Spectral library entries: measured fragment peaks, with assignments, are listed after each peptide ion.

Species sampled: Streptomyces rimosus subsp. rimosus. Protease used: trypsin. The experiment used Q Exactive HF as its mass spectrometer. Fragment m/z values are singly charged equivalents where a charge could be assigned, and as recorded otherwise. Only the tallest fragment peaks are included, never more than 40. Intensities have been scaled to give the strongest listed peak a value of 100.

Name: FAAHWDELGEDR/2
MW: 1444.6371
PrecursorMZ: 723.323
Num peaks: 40
110.072 77 immonium H
120.081 28 immonium F
129.103 9
136.076 14
171.150 12
173.093 10
175.119 38 y1
181.109 11 internal AH-28
185.166 7
191.118 10 a2
199.145 11
201.087 11
209.104 20 internal AH
213.160 7
219.113 17 b2
272.171 7
290.147 12 b3
296.152 7 internal HW-28
304.162 7
324.147 7 internal HW
399.215 22 a4
427.210 17 b4
476.211 7 y4
585.294 7
589.297 16 y5
602.329 11
715.411 11
718.334 21 y6
765.358 8
786.443 14
833.365 48 y7
857.494 9
864.424 8
944.515 15
1019.445 100 y8
1156.503 71 b10
1227.545 26 y10
1298.577 10 y11
1339.726 33
1445.647 68 p
Reliability: 99%